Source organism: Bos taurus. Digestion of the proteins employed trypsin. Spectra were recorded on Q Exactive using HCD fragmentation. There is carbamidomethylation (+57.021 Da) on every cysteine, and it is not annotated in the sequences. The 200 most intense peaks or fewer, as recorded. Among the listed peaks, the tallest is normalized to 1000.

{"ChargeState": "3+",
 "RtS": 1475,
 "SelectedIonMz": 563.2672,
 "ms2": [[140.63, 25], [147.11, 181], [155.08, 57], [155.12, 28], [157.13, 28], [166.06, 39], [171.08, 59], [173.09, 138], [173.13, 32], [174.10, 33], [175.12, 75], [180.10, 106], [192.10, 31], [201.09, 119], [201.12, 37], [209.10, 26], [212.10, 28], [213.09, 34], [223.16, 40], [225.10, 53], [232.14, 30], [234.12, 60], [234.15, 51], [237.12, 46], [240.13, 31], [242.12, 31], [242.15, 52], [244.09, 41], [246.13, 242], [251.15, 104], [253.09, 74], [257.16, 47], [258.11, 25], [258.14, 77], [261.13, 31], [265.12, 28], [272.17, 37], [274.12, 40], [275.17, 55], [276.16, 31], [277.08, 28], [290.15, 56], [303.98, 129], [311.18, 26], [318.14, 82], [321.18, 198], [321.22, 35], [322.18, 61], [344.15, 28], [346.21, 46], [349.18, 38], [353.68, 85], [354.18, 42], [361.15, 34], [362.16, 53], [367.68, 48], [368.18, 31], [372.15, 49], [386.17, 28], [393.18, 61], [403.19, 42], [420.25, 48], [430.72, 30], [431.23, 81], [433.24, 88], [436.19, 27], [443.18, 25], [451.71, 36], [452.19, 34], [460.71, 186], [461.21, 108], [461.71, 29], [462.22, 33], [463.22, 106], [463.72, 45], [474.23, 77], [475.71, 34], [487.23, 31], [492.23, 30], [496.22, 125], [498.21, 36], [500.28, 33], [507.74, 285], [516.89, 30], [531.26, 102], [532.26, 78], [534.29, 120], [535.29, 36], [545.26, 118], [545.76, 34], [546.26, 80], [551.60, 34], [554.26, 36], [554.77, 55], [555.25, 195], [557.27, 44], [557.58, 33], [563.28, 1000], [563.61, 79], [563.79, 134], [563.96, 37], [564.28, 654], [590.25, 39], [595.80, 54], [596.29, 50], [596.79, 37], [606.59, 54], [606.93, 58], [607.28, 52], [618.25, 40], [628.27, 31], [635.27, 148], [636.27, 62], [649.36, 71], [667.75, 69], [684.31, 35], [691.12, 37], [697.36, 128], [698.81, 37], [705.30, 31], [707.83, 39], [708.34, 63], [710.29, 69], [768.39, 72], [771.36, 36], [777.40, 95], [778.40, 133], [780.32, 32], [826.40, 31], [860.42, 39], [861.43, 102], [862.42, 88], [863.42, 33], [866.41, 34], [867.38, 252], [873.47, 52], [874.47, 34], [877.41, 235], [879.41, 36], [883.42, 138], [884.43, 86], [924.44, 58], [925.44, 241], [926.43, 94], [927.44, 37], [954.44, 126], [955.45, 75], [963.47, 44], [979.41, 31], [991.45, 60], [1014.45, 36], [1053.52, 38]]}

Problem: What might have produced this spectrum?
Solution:
- CLSHHVADAYTSAQK - high, 99%

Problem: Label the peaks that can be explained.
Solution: 147.11 (y1) | 275.17 (y2) | 346.21 (y3) | 433.24 (y4) | 534.29 (y5) | 697.36 (y6) | 349.18 (y6++) | 768.39 (y7) | 883.42 (y8) | 954.44 (y9) | 1053.52 (y10) | 595.80 (y11++) | 707.83 (y13++) | 274.12 (b2) | 361.15 (b3) | 498.21 (b4) | 635.27 (b5) | 318.14 (b5++) | 367.68 (b6++) | 403.19 (b7++) | 460.71 (b8++) | 991.45 (b9) | 496.22 (b9++) | 257.16 (y2-H2O) | 258.14 (y2-NH3) | 451.71 (b8-H2O++) | 246.13 (a2) | 607.28 (a5) | 557.27 (prec-H2O+++) | 258.11 (int ADA) | 362.16 (int SHH) | 368.18 (b6++ iso1) | 461.21 (b8++ iso1) | 461.71 (b8++ iso2) | 535.29 (y5 iso1) | 636.27 (b5 iso1)
Likely co-fragmented peptide: AEM[Oxidation]EDLVSSK [z=2] - 201.09 (b2) | 234.15 (y2) | 321.18 (y3) | 420.25 (y4) | 777.40 (y7) | 924.44 (y8)